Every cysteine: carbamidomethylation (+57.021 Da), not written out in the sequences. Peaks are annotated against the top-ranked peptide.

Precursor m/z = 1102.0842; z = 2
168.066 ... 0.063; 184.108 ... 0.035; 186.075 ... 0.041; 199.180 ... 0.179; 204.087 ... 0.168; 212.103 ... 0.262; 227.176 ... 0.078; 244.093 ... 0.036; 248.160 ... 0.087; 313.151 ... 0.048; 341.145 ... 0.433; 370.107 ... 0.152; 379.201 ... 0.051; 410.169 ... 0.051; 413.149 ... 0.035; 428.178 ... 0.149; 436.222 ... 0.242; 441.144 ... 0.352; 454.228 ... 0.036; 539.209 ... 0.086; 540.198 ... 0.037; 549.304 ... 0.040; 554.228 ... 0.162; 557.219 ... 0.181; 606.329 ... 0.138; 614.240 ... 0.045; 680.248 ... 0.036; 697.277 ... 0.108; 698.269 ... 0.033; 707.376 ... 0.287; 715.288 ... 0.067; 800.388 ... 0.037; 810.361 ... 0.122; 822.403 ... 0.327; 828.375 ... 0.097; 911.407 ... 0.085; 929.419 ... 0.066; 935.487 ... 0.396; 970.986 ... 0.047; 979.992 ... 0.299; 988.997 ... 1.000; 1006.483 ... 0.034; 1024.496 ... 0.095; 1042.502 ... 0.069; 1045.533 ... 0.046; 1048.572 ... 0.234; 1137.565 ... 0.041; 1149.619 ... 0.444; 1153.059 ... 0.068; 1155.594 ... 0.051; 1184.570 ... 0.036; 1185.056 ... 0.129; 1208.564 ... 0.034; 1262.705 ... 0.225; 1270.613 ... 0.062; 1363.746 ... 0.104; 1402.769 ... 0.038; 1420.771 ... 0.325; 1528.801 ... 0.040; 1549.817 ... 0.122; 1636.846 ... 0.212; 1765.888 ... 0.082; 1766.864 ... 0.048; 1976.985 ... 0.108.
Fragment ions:
184.11	internal-PN-CO
199.18	a2
212.10	internal-PN
227.18	b2
244.09	internal-NE
248.16	y2
341.15	internal-PNE
379.20	y3
428.18	internal-PNES
436.22	y4
454.23	internal-IPNE
549.30	y5
557.22	internal-PNESE
606.33	y6
614.24	internal-PNESEG
707.38	y7
822.40	y8
935.49	y9
979.99	y19-H2O 2+
989.00	y19 2+
1045.53	y20 2+
1048.57	y10
1149.62	y11
1155.59	b11
1262.71	y12
1363.75	y13
1402.77	y14-H2O
1420.77	y14
1549.82	y15
1636.85	y16
1765.89	y17
1976.99	y19
First choice: IIPNESEGTLTIIDTGIGMTK
P(correct): 0.99
Modified residues: none
Monoisotopic mass: 2202.1454 Da
Matched intensity: 71%
Bond coverage: 18 of 20
Protein match: Heat shock protein 83 (PSYICH_LOCUS6108, A0A9P0GD21)
Location: 73-93
Protein's organism: Psylliodes chrysocephalus
Observed mass: 2202.154 Da
Stretches of unproven order: P3-N4, T20-K21

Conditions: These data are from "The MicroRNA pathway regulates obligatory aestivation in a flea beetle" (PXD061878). Source species: Psylliodes chrysocephalus. The sample: material: whole body, adult females (pool of 4). Proteins were cut into peptides with trypsin. For these measurements the instrument was Q Exactive and fragmentation was done by HCD.